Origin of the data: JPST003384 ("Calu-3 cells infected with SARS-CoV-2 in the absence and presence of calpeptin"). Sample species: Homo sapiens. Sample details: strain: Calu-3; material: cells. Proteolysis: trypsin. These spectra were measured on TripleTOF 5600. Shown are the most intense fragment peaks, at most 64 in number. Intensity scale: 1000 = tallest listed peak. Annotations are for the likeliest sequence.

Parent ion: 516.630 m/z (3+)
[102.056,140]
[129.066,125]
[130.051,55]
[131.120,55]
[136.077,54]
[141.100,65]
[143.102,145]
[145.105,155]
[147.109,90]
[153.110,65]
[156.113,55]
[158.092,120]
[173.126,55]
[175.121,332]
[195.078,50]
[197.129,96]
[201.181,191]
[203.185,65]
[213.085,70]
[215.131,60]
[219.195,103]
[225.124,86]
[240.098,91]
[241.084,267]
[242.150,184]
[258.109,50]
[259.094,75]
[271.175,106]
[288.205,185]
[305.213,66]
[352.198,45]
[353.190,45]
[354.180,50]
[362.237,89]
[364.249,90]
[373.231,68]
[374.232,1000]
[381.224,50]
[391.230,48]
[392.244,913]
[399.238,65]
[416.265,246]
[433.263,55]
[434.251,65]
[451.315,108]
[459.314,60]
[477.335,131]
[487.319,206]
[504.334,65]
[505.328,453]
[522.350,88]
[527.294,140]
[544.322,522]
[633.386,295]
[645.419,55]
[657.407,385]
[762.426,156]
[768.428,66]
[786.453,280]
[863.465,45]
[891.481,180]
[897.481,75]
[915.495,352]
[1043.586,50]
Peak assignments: y1 = 175.121, y2 = 288.205, y3 = 416.265, y4 = 544.322, y5 = 657.407, y6 = 786.453, y7 = 915.495, b1 = 392.244, b2 = 505.328, b3 = 633.386, b4 = 762.426, b5 = 891.481, y1-NH3 = 158.092, y2-NH3 = 271.175, y3-NH3 = 399.238, y4-NH3 = 527.294, y6-H2O = 768.428, y7-H2O = 897.481, b2-H2O = 487.319, a1 = 364.249, a2 = 477.335, int. QE-H2O = 240.098, int. EE-H2O = 241.084, int. IQ = 242.150, int. QE = 258.109, int. EE = 259.094, imm. E = 102.056, cleaved tag = 305.213
Rank 1: [+304.2054]-SIQEELQQLR [secure]
Elemental formula: C59[13C]7H114N19[15N]O22
Theoretical neutral mass: 1546.8622 Da
Explained intensity: 63%
Cleavages seen: 9 of 9
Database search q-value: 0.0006
Source protein: Plectin (PLEC, Q15149)
Protein positions: 1554-1563
Species: Homo sapiens
Observed mass: 1546.868 Da